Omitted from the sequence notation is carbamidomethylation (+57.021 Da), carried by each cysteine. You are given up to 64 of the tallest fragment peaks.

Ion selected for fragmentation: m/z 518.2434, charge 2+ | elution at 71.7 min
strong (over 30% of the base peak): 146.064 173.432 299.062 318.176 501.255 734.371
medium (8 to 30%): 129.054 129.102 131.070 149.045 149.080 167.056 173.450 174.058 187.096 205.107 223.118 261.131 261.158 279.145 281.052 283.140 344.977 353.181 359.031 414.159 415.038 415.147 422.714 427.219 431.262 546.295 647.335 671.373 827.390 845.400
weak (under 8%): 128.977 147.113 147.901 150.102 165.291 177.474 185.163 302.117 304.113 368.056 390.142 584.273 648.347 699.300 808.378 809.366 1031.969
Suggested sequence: [+42.0106]-MQSTDLGNK [0.99]
Mods: acetylation on the N-terminus; Elemental formula: C41H70N12O17S; Theoretical neutral mass: 1034.4703 Da; Backbone bonds with an ion: 8 of 8; Species: Mus musculus; Observed mass: 1034.472 Da
Fragment annotation: {"y1": 147.113, "y2": 261.158, "y3": 318.176, "y4": 431.262, "y5": 546.295, "y6": 647.335, "y7": 734.371, "b1": 174.058, "b2": 302.117, "y1-H2O": 129.102, "y8-NH3": 845.400, "y8-H2O^2+": 422.714, "a1": 146.064, "int(STD)": 304.113}

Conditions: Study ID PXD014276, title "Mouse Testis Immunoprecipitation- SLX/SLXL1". Sampled organism(s): Mus musculus. Experimental condition: material: testis lysate; treatment: SLX/SLXL1 antibody immunoprecipitation. The digestion used trypsin. Spectra were acquired by HCD fragmentation.